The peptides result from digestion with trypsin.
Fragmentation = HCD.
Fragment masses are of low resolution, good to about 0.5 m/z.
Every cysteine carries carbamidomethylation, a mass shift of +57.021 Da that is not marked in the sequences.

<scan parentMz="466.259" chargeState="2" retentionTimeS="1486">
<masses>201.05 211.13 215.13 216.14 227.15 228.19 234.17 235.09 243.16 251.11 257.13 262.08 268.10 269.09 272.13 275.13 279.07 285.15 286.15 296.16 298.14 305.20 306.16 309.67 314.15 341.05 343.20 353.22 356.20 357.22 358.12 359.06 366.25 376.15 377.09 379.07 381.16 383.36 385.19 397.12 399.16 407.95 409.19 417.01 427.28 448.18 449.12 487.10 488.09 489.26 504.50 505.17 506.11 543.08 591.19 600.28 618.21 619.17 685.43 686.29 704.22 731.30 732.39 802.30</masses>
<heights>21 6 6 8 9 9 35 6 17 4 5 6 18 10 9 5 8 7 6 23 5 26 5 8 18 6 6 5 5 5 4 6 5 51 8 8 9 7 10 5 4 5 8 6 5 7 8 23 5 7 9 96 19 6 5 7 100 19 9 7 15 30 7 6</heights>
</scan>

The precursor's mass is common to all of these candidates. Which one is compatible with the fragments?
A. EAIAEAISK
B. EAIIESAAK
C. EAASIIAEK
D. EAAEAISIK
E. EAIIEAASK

The answer is E. b and y ions matched: 9 for A, 10 for B, 6 for C, 5 for D and 12 for E.

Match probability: 0.99
Matched peaks:
ion	m/z
b2	201.05
y2-H2O	216.14
y2	234.17
b3-H2O	296.16
y3	305.20
y6 2+	309.67
b3	314.15
y4	376.15
y4 M+1	377.09
b4-H2O	409.19
b4	427.28
y5	505.17
y5 M+1	506.11
y6-H2O	600.28
y6	618.21
y6 M+1	619.17
y7	731.30
y7 M+1	732.39
y8	802.30